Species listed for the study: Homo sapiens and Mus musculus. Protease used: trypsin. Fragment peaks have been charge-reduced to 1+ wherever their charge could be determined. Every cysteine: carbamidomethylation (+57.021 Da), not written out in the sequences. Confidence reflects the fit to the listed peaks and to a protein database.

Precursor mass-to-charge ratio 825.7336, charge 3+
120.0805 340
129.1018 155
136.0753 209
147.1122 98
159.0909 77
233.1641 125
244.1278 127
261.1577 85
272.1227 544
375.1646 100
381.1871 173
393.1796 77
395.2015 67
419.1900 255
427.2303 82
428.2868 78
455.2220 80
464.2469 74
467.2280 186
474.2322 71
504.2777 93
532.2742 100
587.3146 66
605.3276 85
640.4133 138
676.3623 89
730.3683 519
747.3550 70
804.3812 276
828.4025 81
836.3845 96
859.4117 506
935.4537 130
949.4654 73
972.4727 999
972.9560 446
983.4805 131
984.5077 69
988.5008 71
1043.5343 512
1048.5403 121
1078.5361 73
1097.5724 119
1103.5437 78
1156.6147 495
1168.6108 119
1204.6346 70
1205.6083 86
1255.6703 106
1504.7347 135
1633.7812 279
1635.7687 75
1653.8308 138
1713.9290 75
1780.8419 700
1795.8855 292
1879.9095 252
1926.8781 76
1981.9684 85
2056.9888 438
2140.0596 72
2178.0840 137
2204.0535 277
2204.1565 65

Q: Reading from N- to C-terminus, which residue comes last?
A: That is lysine (K).

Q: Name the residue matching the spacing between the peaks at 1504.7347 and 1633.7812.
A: The step is 129.0465; glutamate (E) has residue mass 129.0426 and matches it.

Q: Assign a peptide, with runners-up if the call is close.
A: DGVFLYFEDNAGVIVNNKGEM[Oxidation]K
Confidence: firm

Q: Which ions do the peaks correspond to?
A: Imm-F at 120.08; y1-H2O at 129.10; Imm-Y at 136.08; y1 at 147.11; FL-CO internal at 233.16; a3 at 244.13; FL internal at 261.16; b3 at 272.12; b4 at 419.19; a5 at 504.28; b5 at 532.27; y7 at 836.38; y8 at 935.45; y9 at 1048.54; y11 at 1204.63; y14 at 1504.73; y15 at 1633.78; y16 at 1780.84; y17-CH4SO at 1879.91; y17-NH3 at 1926.88; y18 at 2056.99; y19-CH4SO at 2140.06; y19 at 2204.05

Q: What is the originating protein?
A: Large ribosomal subunit protein uL14 (RPL23, P62829, Homo sapiens), residues 92 to 113.